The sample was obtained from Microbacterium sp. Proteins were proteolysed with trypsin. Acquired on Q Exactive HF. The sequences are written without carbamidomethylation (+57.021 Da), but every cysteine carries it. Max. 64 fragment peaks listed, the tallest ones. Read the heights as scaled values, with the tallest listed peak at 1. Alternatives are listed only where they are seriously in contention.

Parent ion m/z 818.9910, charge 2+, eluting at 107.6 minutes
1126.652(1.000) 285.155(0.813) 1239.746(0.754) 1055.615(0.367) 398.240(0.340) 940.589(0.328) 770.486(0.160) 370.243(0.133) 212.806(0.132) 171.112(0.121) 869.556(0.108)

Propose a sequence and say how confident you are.
GLNILADAVKVTLGPR
Confidence: 99%

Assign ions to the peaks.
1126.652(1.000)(y11+) 285.155(0.813)(b3+) 1239.746(0.754)(y12+) 1055.615(0.367)(y10+) 398.240(0.340)(b4+) 940.589(0.328)(y9+) 770.486(0.160)(y7+) 370.243(0.133)(a4+) 212.806(0.132)(unassigned) 171.112(0.121)(b2+) 869.556(0.108)(y8+)

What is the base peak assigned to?
The signal at m/z 1126.652 is annotated y11+: the last 11 residues (ADAVKVTLGPR), charge 1+.